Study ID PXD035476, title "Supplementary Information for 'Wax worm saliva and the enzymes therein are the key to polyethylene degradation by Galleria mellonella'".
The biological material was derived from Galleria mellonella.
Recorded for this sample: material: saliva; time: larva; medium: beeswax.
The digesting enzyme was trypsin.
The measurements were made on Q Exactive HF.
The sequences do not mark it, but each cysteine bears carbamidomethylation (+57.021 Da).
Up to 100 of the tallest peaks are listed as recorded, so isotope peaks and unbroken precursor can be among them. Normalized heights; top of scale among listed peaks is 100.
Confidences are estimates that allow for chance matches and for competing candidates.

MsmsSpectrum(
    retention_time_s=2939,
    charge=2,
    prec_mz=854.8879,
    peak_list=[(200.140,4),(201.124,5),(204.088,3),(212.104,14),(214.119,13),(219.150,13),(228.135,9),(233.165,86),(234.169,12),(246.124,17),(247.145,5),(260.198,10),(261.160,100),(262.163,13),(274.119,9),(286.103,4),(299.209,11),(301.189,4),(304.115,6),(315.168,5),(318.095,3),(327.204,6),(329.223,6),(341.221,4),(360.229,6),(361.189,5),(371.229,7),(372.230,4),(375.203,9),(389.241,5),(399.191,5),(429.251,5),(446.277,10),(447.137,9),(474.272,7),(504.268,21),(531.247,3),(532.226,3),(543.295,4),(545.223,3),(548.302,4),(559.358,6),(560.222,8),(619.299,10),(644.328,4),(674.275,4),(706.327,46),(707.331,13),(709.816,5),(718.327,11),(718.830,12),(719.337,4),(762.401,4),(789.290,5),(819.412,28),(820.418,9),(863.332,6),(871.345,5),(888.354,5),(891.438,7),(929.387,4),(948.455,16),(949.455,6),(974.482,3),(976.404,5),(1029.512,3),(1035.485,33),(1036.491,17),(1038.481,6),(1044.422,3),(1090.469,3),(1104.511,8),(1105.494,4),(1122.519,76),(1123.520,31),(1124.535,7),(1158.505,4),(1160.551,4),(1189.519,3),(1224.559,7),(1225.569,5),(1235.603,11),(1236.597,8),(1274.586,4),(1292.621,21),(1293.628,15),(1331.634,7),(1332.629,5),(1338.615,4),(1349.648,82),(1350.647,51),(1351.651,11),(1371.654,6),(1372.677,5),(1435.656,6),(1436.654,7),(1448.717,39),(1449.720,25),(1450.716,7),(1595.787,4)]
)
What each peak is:
y(2) +KN: 261.160
y(5) +SSI: 548.302
y(7) +DV: 762.401
y(8) +E: 891.438
y(9) +M(+15.99): 1038.481
y(10) +W: 1224.559
y(11) +N: 1338.615
y(12) +P: 1435.656
y(12)²⁺: 718.327
b(2) +SW: 274.119
y(9)-CH4SO: 974.482
y(12)-CH4SO: 1371.654
y(12)-NH3²⁺: 709.816
a(2): 246.124
y(2)+i: 262.163
y(12)²⁺+i: 718.830
y(12)²⁺+2i: 719.337
y(10)+i: 1225.569
y(12)+i: 1436.654
Sequences that fit:
1. SWPNWM(+15.99)EDVSSIKN: 99%
Chemical formula: C75H109N19O25S
Precursor error: +2.9 ppm
Explained intensity: 19%
Backbone bonds with an ion: 8 of 13
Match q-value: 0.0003
From protein: Peptidoglycan-recognition protein (LOC113515510, A0ABM3MXF7)
Residues: 179-192
Precursor neutral mass: 1707.761 Da
Probable co-eluting peptide: IFVGGLSSEISDDEIK, charge 2, m/z 854.94; its peaks: y(2) 260.198, b(3) 360.229, y(3) 389.241, b(5) 474.272, y(4) 504.268, y(5) 619.299, y(6) 706.327, y(7) 819.412, y(8) 948.455, y(9) 1035.485, y(10) 1122.519, y(11) 1235.603, y(12) 1292.621, y(13) 1349.648, y(14) 1448.717, y(15) 1595.787